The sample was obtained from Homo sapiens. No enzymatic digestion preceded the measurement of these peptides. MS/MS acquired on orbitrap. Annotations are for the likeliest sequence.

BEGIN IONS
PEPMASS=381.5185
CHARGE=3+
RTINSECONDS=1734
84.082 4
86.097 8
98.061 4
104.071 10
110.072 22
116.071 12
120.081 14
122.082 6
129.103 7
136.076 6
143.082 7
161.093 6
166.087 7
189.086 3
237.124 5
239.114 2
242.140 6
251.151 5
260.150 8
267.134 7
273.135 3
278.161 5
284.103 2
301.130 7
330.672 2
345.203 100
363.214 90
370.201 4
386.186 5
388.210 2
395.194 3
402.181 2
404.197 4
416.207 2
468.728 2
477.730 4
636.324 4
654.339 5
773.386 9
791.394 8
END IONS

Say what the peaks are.
166.087: y1 +F
267.134: y2 +T
404.197: y3 +H
654.339: y5 +HL
791.394: y6 +H
477.730: y7^2 +Y
189.086: b2 +ST
386.186: y3-H2O
636.324: y5-H2O
773.386: y6-H2O
468.728: y7-H2O^2
161.093: a2
388.210: int. HHL
402.181: int. TYH
86.097: immonium L/I
110.072: immonium H
120.081: immonium F
136.076: immonium Y

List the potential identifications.
STYHHLHTF
Certainty: firm, 99%